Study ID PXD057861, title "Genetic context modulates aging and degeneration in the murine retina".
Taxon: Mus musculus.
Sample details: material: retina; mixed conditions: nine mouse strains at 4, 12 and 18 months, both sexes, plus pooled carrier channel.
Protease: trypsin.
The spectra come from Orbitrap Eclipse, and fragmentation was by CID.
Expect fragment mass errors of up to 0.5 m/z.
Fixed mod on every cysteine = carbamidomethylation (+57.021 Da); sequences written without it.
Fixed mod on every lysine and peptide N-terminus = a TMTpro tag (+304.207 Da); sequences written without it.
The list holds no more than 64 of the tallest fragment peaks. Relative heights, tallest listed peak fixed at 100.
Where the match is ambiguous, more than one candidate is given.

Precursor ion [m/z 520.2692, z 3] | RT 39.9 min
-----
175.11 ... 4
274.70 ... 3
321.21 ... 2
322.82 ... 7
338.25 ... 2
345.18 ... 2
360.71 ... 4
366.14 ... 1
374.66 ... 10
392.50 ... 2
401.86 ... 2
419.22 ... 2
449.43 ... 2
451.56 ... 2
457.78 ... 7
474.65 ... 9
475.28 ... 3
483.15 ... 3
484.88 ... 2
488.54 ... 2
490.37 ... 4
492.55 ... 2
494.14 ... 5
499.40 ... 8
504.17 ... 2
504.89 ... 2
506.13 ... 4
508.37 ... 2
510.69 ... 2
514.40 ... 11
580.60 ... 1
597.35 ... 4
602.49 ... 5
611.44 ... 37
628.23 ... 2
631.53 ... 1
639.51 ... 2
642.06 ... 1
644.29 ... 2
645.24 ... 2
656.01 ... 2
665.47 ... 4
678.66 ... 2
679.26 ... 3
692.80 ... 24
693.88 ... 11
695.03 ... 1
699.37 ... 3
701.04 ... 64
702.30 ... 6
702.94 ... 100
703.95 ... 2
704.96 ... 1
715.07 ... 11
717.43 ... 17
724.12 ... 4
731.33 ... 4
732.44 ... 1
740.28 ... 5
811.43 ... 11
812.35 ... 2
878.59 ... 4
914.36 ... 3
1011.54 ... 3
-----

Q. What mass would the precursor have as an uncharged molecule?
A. First m/z − 1.00728, then × 3: 1557.786 Da.

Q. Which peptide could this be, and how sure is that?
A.
#1 SRAEAESWYR 99%

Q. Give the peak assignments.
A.
m/z 175.11: y1
m/z 740.28: y5
m/z 811.43: y6
m/z 1011.54: y8
m/z 274.70: b2^2+
m/z 374.66: b4^2+
m/z 474.65: b6^2+
m/z 692.80: b9^2+
m/z 321.21: y2-NH3
m/z 731.33: b4-NH3
m/z 611.44: y4 or b8^2+
m/z 514.40: precursor-H2O^3+
m/z 732.44: b4-NH3 iso1
m/z 812.35: y6 iso1

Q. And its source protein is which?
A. Keratin, type II cuticular Hb1 (Krt81, Q9ERE2), residues 289 to 298 (other genes whose proteins hold it: 4).

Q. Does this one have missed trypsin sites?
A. 1; cleavage was missed after R2.